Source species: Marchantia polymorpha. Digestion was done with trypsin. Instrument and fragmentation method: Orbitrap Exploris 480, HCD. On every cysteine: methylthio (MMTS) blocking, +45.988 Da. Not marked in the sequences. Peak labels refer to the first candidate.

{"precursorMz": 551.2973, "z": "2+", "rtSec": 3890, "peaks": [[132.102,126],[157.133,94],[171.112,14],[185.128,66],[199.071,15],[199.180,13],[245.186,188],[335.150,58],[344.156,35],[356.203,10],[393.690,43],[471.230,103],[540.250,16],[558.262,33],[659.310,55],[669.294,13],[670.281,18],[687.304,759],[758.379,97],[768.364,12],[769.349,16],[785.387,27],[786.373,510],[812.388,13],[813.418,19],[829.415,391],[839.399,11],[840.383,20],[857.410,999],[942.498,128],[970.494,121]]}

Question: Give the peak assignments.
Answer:
y1	132.102
internal-AL-CO	157.133
internal-VA	171.112
internal-AL	185.128
y2	245.186
b6-H2O²⁺	335.150
b6²⁺	344.156
b3	356.203
b7²⁺	393.690
b4	471.230
b5-H2O	540.250
b5	558.262
a6	659.310
b6-H2O	669.294
b6-NH3	670.281
b6	687.304
a7	758.379
b7-H2O	768.364
b7-NH3	769.349
b7	786.373
a8	829.415
b8-H2O	839.399
b8-NH3	840.383
b8	857.410
a9	942.498
b9	970.494

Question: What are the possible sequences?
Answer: RAQDSEVALL
Match confidence: 99%

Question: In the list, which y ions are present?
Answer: y1 and y2.